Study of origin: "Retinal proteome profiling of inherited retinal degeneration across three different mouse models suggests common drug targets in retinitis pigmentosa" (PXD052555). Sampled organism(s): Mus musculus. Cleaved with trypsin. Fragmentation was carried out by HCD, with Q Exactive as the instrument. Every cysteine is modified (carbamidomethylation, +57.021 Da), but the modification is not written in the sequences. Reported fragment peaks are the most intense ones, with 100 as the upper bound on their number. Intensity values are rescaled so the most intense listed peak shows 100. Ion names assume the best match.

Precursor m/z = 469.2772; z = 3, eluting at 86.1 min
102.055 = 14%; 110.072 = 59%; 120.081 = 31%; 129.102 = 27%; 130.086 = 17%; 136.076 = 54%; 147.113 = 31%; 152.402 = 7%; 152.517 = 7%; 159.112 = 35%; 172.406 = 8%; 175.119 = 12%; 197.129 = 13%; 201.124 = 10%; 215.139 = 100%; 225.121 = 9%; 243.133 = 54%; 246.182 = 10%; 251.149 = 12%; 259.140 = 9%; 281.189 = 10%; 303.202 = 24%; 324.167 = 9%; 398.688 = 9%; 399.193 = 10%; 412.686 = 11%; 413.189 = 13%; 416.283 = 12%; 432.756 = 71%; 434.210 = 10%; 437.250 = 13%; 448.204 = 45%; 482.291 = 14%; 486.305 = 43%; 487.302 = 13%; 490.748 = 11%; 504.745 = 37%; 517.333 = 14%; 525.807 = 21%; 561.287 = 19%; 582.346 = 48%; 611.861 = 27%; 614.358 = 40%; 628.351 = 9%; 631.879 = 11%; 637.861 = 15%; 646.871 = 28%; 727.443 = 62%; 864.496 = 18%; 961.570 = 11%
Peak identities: a2 (215.139), y7^2+ (432.756), y6 (727.443), immonium H (110.072), b2 (243.133), y10^2+ (582.346), y4 (486.305), y5 (614.358), y11^2+ (646.871), y9^2+ (525.807), y7 (864.496), y11-H2O^2+ (637.861), immonium E (102.055), y8^2+ (482.291), internal-LSVH (437.250), internal-HL (251.149), y1 (175.119), internal-LS (201.124), y2-NH3 (259.140), internal-SVH (324.167), b2-H2O (225.121)
Leading candidate: LELSVHLQPITR
Match probability: 0.99
Modifications: none
Chemical formula: C63H108N18O18
Calculated monoisotopic mass: 1404.8089 Da
Bonds covered: 9 of 11
Source protein: U5 small nuclear ribonucleoprotein 200 kDa helicase (Snrnp200, Q6P4T2)
Species: Mus musculus
Precursor neutral mass: 1404.810 Da
Stretches of unproven order: P9-T11